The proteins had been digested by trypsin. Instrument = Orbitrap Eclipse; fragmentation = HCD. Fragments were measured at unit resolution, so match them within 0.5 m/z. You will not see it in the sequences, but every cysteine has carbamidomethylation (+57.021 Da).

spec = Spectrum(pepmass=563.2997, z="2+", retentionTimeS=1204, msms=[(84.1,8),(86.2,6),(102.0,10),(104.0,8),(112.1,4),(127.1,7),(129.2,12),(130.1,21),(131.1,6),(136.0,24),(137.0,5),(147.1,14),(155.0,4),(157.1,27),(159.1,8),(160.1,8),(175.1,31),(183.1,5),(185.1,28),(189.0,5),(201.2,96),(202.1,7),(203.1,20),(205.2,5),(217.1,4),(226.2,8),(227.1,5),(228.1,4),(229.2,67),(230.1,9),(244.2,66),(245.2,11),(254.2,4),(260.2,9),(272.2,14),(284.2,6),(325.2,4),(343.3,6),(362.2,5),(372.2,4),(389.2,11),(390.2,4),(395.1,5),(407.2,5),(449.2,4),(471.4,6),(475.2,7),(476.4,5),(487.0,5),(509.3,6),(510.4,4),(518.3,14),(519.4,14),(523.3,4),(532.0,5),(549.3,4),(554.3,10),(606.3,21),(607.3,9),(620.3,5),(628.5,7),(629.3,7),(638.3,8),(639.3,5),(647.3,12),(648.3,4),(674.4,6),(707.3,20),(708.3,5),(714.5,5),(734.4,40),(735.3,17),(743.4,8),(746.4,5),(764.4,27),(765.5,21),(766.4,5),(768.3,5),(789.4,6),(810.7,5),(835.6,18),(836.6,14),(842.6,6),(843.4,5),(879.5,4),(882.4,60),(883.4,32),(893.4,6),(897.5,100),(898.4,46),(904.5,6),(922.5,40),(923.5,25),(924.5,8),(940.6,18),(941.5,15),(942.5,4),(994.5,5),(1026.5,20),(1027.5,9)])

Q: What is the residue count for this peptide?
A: 10 amino acid residues.

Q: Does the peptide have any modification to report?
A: The answer is no.

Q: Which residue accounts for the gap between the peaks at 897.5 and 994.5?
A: The separation is 97.0, consistent with proline (P) at residue mass 97.1.

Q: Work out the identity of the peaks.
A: 147.1 y1 +K, 244.2 y2 +P, 519.4 y5 +MSG, 260.2 y5²⁺, 897.5 y8 +KIH, 994.5 y9 +P, 229.2 b2 +MP, 882.4 b8, 129.2 y1-H2O, 130.1 y1-NH3, 226.2 y2-H2O, 284.2 y3-NH3, 638.3 y6-H2O, 879.5 y8-H2O, 201.2 a2, 554.3 precursor-H2O²⁺, 86.2 Imm-L/I, 883.4 b8 iso1, 898.4 y8 iso1

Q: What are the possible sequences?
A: MPKIHMSGPK
Match confidence: 90%
Close rivals: none

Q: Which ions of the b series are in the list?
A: b2 and b8.